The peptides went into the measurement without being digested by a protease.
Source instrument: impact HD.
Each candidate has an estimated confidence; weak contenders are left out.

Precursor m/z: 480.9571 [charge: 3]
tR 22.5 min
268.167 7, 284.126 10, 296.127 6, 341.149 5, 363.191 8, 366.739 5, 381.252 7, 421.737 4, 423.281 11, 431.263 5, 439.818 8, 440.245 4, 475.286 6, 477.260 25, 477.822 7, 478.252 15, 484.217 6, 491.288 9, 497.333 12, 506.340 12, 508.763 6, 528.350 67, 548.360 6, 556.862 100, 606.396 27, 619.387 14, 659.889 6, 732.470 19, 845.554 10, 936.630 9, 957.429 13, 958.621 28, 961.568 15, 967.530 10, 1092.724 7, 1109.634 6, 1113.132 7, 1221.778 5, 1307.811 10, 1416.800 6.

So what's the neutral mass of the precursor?
Computed: 1439.849 Da. Method: (m/z − 1.00728) × 3.

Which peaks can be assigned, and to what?
y3 +KDT: 363.191
y4 +K: 491.288
y5 +K: 619.387
y6 +I: 732.470
y6²⁺: 366.739
y7 +I: 845.554
y7²⁺: 423.281
y9²⁺ +PL: 528.350
y10²⁺ +G: 556.862
y11²⁺ +V: 606.396
y12-H2O: 1307.811
p-NH3³⁺: 475.286
int GPL: 268.167
int GPLI: 381.252

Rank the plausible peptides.
DNVGPLIIKKKDT
Match probability: 99%